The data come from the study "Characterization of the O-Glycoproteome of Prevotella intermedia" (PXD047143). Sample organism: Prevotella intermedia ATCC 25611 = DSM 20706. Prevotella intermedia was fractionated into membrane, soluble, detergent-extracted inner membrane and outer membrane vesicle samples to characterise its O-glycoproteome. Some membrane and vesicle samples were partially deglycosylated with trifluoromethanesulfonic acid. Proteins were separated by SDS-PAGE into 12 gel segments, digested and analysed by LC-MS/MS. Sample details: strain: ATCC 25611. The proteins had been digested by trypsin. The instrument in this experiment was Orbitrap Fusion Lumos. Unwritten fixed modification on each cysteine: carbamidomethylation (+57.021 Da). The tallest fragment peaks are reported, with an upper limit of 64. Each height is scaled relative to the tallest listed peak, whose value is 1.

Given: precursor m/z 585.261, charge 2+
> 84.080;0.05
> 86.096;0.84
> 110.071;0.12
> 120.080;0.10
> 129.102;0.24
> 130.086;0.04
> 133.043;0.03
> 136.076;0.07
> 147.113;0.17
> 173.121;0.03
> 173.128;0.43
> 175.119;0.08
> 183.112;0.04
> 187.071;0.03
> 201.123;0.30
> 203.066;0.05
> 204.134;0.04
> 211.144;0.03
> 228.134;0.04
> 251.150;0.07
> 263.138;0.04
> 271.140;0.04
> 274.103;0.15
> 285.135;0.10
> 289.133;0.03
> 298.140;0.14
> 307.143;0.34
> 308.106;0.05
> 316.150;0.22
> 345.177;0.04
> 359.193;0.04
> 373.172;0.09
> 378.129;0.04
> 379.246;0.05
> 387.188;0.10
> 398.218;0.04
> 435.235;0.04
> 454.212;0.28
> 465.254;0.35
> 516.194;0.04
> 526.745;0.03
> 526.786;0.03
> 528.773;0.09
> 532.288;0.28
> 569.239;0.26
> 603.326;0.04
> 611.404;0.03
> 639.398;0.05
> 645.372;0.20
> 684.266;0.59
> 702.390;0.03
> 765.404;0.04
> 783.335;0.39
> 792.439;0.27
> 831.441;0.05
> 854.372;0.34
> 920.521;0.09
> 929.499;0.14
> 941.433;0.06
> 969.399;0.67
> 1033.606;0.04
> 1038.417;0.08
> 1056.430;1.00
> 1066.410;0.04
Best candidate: ISDAVDDFCK (confidence 99%)
Modified residues: only the fixed ones
Molecular formula: C49H76N12O19S
Calculated monoisotopic mass: 1168.5070 Da
Bonds covered: 9 of 9
Protein match: YtxH domain-containing protein (CLI71_02475, A0A0H5B1C9)
Observed mass: 1168.507 Da
Residues whose order the peaks leave open: none
Marked peaks:
> 84.080;0.05 "imm(K-NH3)"
> 86.096;0.84 "imm(L/I)"
> 110.071;0.12 "?"
> 120.080;0.10 "imm(F)"
> 129.102;0.24 "y1-H2O"
> 130.086;0.04 "y1-NH3"
> 133.043;0.03 "imm(C(cam))"
> 136.076;0.07 "?"
> 147.113;0.17 "y1"
> 173.121;0.03 "?"
> 173.128;0.43 "a2"
> 175.119;0.08 "?"
> 183.112;0.04 "b2-H2O"
> 187.071;0.03 "internal DA"
> 201.123;0.30 "b2"
> 203.066;0.05 "internal SD"
> 204.134;0.04 "?"
> 211.144;0.03 "?"
> 228.134;0.04 "?"
> 251.150;0.07 "?"
> 263.138;0.04 "?"
> 271.140;0.04 "?"
> 274.103;0.15 "internal SDA"
> 285.135;0.10 "?"
> 289.133;0.03 "y2-H2O"
> 298.140;0.14 "b3-H2O"
> 307.143;0.34 "y2"
> 308.106;0.05 "internal FC"
> 316.150;0.22 "b3"
> 345.177;0.04 "?"
> 359.193;0.04 "a4"
> 373.172;0.09 "internal SDAV"
> 378.129;0.04 "internal DDF"
> 379.246;0.05 "?"
> 387.188;0.10 "b4"
> 398.218;0.04 "?"
> 435.235;0.04 "?"
> 454.212;0.28 "y3"
> 465.254;0.35 "?"
> 516.194;0.04 "?"
> 526.745;0.03 "?"
> 526.786;0.03 "?"
> 528.773;0.09 "?"
> 532.288;0.28 "?"
> 569.239;0.26 "y4"
> 603.326;0.04 "?"
> 611.404;0.03 "?"
> 639.398;0.05 "?"
> 645.372;0.20 "?"
> 684.266;0.59 "y5"
> 702.390;0.03 "?"
> 765.404;0.04 "?"
> 783.335;0.39 "y6"
> 792.439;0.27 "?"
> 831.441;0.05 "?"
> 854.372;0.34 "y7"
> 920.521;0.09 "?"
> 929.499;0.14 "?"
> 941.433;0.06 "?"
> 969.399;0.67 "y8"
> 1033.606;0.04 "?"
> 1038.417;0.08 "y9-H2O"
> 1056.430;1.00 "y9"
> 1066.410;0.04 "?"